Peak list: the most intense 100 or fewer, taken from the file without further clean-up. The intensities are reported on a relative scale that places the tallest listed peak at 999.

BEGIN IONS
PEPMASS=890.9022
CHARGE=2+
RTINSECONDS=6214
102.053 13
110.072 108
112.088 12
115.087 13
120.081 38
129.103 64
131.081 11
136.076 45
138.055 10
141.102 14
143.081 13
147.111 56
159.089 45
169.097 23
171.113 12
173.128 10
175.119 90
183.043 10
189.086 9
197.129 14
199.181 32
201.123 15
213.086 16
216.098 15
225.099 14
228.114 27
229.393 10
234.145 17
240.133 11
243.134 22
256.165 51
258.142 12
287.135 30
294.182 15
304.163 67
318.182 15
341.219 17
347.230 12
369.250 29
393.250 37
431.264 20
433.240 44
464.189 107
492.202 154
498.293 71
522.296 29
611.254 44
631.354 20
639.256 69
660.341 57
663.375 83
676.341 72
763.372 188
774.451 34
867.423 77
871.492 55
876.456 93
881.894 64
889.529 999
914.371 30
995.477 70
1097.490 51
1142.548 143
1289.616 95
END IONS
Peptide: (pyro)-QQDHFFQASYLEER 90%
Modifications: cyclisation to pyroglutamate on the N-terminus | Share of listed intensity explained: 27% | Bond coverage: 6 of 13 | Neutral mass: 1779.790 Da | Stretches of unproven order: Q1-H4, A8-E12
Identified fragments: 102.05 [imm E], 110.07 [imm H], 112.09 [imm R-NH3], 120.08 [imm F], 136.08 [imm Y], 175.12 [y1+], 287.14 [y2-NH3+], 304.16 [y2+], 611.25 [a5+], 639.26 [b5+], 867.42 [y7+], 881.89 [prec-H2O++], 914.37 [b7+], 995.48 [y8+], 1142.55 [y9+], 1289.62 [y10+]

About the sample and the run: Species: Gallus gallus. Sample details: strain: specific-pathogen-free White Leghorn; material: spleen; time: 4 days post-infection. Protease: trypsin. Mass spectrometer: Q Exactive.